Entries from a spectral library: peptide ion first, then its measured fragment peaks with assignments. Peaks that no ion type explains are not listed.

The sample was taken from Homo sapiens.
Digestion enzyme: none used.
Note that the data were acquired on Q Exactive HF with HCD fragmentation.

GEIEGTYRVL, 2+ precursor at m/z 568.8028
84.045:0.04 [imm(E-18)]
86.097:1.00 [imm(L/I)]
102.055:0.06 [imm(E)]
132.102:0.05 [y(1)]
136.076:0.04 [imm(Y)]
159.077:0.16 [a(2)]
187.072:0.35 [b(2)]
215.139:0.13 [int. EI-28]
231.171:0.02 [y(2)]
243.134:0.15 [int. EI]
272.160:0.04 [a(3)]
300.156:0.13 [b(3)]
387.272:0.03 [y(3)]
478.242:0.02 [int. GTYR]
550.335:0.07 [y(4)]
651.384:0.06 [y(5)]
690.398:0.03 [y(6)-18]
708.405:0.44 [y(6)]
819.438:0.07 [y(7)-18]
837.447:0.34 [y(7)]
950.532:0.07 [y(8)]
Probability: 99%

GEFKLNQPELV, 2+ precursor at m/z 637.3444
101.071:0.09 [imm(Q)]
102.055:0.11 [imm(E)]
118.087:0.17 [y(1)]
120.081:0.37 [imm(F)]
159.077:0.24 [a(2)]
187.071:0.36 [b(2)]
199.108:0.29 [int. PE-28]
227.103:1.00 [int. PE]
231.170:0.55 [y(2)]
243.109:0.08 [int. NQ]
243.134:0.08 [int. EL]
276.171:0.15 [int. FK]
334.139:0.06 [b(3)]
340.187:0.35 [int. PEL]
400.700:0.06 [b(7)-17^2]
409.214:0.18 [b(7)^2]
457.266:0.35 [y(4)]
557.308:0.11 [b(5)-18]
575.321:0.09 [b(5)]
689.365:0.11 [b(6)]
800.394:0.19 [b(7)-17]
817.422:0.65 [b(7)]
1026.492:0.09 [b(9)-17]
1043.512:0.39 [b(9)]
Probability: 99%

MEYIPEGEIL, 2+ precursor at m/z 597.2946
84.045:0.03 [imm(E-18)]
86.097:1.00 [imm(L/I)]
102.055:0.10 [imm(E)]
132.102:0.21 [y(1)]
136.076:0.06 [imm(Y)]
187.072:0.07 [int. EG]
199.107:0.04 [int. PE-28]
227.103:0.13 [int. PE]
227.176:0.07 [y(2)-18]
233.095:0.06 [a(2)]
245.186:0.11 [y(2)]
261.091:0.30 [b(2)]
284.124:0.09 [int. PEG]
413.167:0.30 [int. PEGE]
424.154:0.30 [b(3)]
526.250:0.06 [int. PEGEI]
537.239:0.06 [b(4)]
657.346:0.07 [y(6)]
949.397:0.03 [b(8)]
Probability: 99%

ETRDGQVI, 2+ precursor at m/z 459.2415
72.082:1.00 [imm(V)]
74.061:0.03 [imm(T)]
84.045:0.23 [imm(E-18)]
86.097:0.68 [imm(L/I)]
101.072:0.04 [imm(Q)]
102.055:0.09 [a(1)]
132.102:0.60 [y(1)]
231.098:0.03 [b(2)]
231.171:0.13 [y(2)]
335.151:0.03 [b(6)-18^2]
335.643:0.04 [b(6)-17^2]
344.158:0.02 [b(6)^2]
541.237:0.05 [b(5)-18]
559.247:0.03 [b(5)]
659.310:0.06 [a(6)]
669.295:0.12 [b(6)-18]
687.306:0.38 [b(6)]
758.380:0.13 [a(7)]
786.374:0.11 [b(7)]
Probability: 90%
Not ruled out: ETRDGQVL, 5%